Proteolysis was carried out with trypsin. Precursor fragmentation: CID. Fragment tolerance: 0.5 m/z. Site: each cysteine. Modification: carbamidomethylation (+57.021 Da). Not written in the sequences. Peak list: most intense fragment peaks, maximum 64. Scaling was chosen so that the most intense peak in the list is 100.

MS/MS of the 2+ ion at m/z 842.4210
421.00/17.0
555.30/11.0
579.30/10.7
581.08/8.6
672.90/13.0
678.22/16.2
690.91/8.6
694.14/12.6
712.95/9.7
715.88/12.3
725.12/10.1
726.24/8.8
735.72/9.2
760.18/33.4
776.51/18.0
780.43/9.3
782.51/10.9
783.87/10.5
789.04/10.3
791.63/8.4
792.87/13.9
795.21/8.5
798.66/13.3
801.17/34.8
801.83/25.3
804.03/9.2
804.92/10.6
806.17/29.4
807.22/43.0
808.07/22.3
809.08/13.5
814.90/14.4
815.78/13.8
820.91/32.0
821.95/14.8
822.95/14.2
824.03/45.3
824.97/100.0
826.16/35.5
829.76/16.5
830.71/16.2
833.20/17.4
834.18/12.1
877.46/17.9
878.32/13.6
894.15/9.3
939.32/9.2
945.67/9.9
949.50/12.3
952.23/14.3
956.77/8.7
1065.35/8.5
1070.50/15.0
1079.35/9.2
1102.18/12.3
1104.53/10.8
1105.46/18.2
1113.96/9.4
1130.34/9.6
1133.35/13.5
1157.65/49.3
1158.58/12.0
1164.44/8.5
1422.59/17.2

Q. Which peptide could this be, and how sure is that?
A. (-17.03)-QPDQELLAQVSMVSR (0.99)

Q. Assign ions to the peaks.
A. y5 (579.30); b5 (581.08); y6 (678.22); b6 (694.14); y7 (806.17); b7 (807.22); b7 M+1 (808.07); prec-H2O 2+ (833.20); y8 (877.46); b10 (1105.46); b13 (1422.59)